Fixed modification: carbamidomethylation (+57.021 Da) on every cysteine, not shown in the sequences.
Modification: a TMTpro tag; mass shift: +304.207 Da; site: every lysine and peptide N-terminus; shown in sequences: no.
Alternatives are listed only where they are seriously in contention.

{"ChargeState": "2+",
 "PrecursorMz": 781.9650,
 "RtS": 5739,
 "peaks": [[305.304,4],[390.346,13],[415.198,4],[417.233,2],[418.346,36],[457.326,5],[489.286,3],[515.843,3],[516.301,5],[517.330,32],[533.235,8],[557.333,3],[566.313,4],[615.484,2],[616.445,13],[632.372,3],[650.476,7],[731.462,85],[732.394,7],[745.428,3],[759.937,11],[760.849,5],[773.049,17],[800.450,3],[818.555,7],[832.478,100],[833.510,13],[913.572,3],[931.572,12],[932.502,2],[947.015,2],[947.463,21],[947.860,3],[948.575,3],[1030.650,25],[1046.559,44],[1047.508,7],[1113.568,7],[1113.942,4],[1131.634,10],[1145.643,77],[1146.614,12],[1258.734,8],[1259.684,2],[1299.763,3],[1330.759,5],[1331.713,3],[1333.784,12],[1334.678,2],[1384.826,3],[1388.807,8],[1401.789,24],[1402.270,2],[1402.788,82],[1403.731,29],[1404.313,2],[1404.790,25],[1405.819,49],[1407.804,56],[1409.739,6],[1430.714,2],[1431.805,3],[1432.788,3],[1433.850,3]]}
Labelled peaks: {"y5": 632.372, "y6 +L": 745.428, "y7 +S": 832.478, "y8 +D": 947.463, "y9 +V": 1046.559, "y10 +V": 1145.643, "b3 +LVV": 616.445, "b4 +D": 731.462, "b6 +SL": 931.572, "b7 +V": 1030.650, "b10 +TWA": 1388.807, "y3-NH3": 415.198, "b6-H2O": 913.572, "b9-H2O": 1299.763}
Candidate sequences:
- LVVDSLVTWAR, 99%
Modifications: only the fixed ones
Elemental formula: C66[13C]7H120N16[15N]2O19
Backbone bonds with an ion: 8 of 10
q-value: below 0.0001
From protein: Neopullulanase / Maltodextrin glucosidase (KY5_2221c, A0A291Q692)
Taxon: Streptomyces formicae
Residues the ladder does not order: T8-A10

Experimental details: In terms of species, the sample is from Streptomyces formicae. The sample was digested using trypsin. Fragmentation by CID; spectra measured on Orbitrap Eclipse.